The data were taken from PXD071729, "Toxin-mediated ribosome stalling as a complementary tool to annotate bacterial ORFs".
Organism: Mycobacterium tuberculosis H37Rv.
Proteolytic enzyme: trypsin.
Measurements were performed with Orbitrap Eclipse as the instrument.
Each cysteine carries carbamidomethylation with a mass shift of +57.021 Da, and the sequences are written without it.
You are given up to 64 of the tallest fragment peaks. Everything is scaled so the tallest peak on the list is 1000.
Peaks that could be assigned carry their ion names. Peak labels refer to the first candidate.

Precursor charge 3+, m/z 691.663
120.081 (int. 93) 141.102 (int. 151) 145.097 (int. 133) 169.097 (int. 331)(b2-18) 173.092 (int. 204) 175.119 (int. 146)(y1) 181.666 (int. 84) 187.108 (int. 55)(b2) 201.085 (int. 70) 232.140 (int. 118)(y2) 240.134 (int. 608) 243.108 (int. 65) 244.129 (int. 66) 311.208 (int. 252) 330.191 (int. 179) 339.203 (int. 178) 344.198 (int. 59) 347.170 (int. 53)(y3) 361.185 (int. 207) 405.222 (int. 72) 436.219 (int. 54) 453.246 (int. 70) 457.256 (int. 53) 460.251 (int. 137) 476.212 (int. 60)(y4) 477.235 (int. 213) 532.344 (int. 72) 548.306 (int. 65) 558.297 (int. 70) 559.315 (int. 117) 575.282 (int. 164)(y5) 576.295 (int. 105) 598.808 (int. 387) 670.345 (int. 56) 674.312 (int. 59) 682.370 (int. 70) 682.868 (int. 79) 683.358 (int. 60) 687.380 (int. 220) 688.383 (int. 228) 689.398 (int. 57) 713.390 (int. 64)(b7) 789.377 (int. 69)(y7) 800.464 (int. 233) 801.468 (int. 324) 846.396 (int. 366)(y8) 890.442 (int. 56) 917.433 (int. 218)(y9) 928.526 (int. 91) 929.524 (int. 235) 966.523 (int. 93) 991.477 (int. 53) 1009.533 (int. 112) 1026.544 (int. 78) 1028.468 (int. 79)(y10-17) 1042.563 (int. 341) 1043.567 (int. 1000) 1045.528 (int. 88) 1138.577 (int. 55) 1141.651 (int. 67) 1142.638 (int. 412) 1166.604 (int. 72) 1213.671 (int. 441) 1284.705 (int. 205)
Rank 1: VSNADLLDAEQAGVDVEDGR - very high, 99%
Molecular formula: C84H137N25O36
Calculated mass: 2071.9658 Da
Matched intensity: 17%
Bond coverage: 10 of 19
Source protein: Mycothione reductase (mtr, P9WHH3)
Location: 267-286
Organism: Mycobacterium tuberculosis
Neutral mass: 2071.967 Da
Stretches of unproven order: V1-S2, N3-L7, D8-Q11, V14-D15